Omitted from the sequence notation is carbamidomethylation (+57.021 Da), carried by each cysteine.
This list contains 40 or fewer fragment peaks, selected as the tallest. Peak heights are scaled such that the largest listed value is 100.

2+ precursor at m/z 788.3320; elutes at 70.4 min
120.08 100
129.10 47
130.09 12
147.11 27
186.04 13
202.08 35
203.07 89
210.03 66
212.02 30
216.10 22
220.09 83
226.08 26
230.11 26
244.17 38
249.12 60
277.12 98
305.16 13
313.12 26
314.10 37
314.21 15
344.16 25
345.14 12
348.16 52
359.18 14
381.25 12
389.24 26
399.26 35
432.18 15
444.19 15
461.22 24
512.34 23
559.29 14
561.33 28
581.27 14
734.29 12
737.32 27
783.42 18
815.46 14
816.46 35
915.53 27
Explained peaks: 120.08 (imm. F); 202.08 (y2-H2O); 203.07 (y2-NH3); 216.10 (QS internal); 220.09 (y2); 249.12 (a2); 277.12 (b2); 345.14 (TEN internal); 348.16 (b3); 432.18 (y4-H2O); 444.19 (b5-H2O); 734.29 (y7-H2O); 737.32 (b7)
Ranking:
1) FEAGGFQSSQSTENS [0.90]
Modifications: none; Calculated mass: 1574.6485 Da; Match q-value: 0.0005; Species: Mus musculus; Observed mass: 1574.649 Da; Residues the ladder does not order: F1-E2, G4-Q7, S8-E13, N14-S15

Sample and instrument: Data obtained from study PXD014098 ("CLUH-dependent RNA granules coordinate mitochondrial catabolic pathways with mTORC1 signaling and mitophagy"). Species of origin: Mus musculus. Conditions of this sample: material: primary hepatocytes; genotype: liver-specific Cluh knockout. Digestion of the proteins employed trypsin. Fragmentation by HCD; spectra measured on Q Exactive.